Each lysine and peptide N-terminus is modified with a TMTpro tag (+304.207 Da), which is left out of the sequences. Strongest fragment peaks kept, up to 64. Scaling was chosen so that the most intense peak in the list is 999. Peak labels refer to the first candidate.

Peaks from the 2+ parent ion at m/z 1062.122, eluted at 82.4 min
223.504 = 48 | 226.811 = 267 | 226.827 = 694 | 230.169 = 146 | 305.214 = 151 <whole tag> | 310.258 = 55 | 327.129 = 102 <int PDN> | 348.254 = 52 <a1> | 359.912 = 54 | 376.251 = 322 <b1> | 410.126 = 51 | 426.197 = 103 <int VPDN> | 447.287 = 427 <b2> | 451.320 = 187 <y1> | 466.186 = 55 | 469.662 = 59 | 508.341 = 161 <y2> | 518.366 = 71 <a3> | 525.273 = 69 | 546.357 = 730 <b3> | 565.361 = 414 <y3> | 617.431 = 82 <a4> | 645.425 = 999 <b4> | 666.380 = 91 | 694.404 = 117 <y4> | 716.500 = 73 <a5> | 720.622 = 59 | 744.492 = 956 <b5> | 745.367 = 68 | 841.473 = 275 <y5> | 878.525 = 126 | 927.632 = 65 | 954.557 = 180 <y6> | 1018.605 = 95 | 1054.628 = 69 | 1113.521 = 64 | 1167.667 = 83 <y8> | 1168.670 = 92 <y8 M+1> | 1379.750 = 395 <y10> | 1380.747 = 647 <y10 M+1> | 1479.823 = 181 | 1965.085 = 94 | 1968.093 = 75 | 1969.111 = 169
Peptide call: AAVVVPDNVLFEGGK
Probability correct: 99%
PTMs: only the fixed ones | Molecular formula: C85[13C]14H161N19[15N]4O27 | Matched intensity: 71% | Cleavages seen: 12 of 14 | Precursor neutral mass: 2122.229 Da | Order not shown by the fragments: P6-D7, N8-V9

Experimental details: The proteins underwent trypsin digestion. Run on Orbitrap Fusion Lumos.